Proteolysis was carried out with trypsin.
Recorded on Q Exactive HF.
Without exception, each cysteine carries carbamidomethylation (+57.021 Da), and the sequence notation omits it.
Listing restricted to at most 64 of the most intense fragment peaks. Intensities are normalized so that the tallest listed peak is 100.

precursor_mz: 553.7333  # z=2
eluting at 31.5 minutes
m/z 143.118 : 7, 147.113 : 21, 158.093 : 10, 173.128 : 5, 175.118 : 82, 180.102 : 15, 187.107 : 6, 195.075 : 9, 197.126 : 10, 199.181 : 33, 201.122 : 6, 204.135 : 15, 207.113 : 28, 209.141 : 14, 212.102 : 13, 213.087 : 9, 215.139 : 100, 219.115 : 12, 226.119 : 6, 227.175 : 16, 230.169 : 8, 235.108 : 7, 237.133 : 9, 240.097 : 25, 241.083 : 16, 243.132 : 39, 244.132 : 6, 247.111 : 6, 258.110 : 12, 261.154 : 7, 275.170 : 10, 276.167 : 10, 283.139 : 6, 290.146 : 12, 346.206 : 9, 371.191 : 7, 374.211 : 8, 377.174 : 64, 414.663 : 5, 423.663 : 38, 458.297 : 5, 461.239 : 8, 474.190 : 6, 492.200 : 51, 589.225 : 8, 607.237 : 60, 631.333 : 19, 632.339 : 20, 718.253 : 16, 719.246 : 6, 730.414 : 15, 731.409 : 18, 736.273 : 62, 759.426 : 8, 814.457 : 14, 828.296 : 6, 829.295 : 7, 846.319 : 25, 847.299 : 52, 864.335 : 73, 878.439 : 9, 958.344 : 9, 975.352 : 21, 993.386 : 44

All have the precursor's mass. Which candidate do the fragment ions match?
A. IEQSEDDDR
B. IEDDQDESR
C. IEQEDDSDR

Option C. Matched b and y ions by option: 7 for A, 4 for B and 10 for C.

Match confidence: high, 99%
Peak labels: y1 = 175.118; y2 = 290.146; y3 = 377.174; y4 = 492.200; y5 = 607.237; y6 = 736.273; y7 = 864.335; y8 = 993.386; b2 = 243.132; b3 = 371.191; y1-17 = 158.093; y4-18 = 474.190; y5-18 = 589.225; y6-18 = 718.253; y6-17 = 719.246; y7-18 = 846.319; y7-17 = 847.299; y7-18^2 = 423.663; y8-18 = 975.352; a2 = 215.139; internal EQ-18 = 240.097; internal EQ = 258.110